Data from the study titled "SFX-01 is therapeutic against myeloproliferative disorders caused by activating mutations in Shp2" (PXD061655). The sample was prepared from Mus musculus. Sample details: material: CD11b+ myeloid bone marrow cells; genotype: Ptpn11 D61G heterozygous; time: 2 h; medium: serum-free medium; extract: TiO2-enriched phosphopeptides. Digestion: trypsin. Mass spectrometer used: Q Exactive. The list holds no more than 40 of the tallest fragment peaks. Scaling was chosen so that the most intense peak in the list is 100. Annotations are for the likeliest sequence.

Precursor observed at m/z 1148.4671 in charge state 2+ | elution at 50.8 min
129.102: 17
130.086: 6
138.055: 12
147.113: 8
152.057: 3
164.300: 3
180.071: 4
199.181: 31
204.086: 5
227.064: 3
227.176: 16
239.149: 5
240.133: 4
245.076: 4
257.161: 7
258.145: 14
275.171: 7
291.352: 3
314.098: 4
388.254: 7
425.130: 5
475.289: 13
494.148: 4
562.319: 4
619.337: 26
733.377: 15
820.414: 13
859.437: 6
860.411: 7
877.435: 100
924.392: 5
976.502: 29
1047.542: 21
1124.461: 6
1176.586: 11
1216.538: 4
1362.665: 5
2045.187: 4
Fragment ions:
  129.102 y1-H2O
  130.086 y1-NH3
  147.113 y1
  199.181 a2
  227.064 internal-ED-H2O
  227.176 b2
  245.076 internal-ED
  257.161 y2-H2O
  258.145 y2-NH3
  275.171 y2
  388.254 y3
  475.289 y4
  562.319 y5
  619.337 y6
  733.377 y7
  820.414 y8
  859.437 y9-H2O
  860.411 y9-NH3
  877.435 y9
  976.502 y10
  1047.542 y11
  1176.586 y12
  1362.665 y14
Best candidate: LLEDS[Phospho]ES[Phospho]GEEAVGSNGSSLQK
Conf.: 99%
Modifications: phosphorylation on S5 and phosphorylation on S7 | Elemental formula: C86H144N24O45P2 | Calculated monoisotopic mass: 2294.9193 Da | Explained intensity: 84% | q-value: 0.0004 | Neutral mass: 2294.920 Da